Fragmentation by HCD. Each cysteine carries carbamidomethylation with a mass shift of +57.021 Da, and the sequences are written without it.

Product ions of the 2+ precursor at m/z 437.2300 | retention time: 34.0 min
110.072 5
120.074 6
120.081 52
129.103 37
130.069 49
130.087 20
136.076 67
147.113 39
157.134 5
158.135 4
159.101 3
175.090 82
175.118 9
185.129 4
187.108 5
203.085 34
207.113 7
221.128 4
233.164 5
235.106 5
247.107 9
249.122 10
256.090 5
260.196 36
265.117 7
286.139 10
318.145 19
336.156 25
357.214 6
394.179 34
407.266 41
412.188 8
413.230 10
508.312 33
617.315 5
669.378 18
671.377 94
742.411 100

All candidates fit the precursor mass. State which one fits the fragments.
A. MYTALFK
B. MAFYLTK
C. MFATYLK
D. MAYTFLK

Option D, MAYTFLK. For the b and y ions, the match counts are 3 for A, 4 for B, 3 for C and 7 for D.

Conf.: high, 99%
Peaks accounted for:
147.113	y1
260.196	y2
407.266	y3
508.312	y4
671.377	y5
742.411	y6
203.085	b2
129.103	y1-H2O
130.087	y1-NH3
175.090	a2
207.113	AY-CO internal
221.128	TF-CO internal
235.106	AY internal
247.107	YT-H2O internal
249.122	TF internal
265.117	YT internal
318.145	AYT-H2O internal
336.156	AYT internal
394.179	YTF-H2O internal
412.188	YTF internal
120.081	imm(F)
136.076	imm(Y)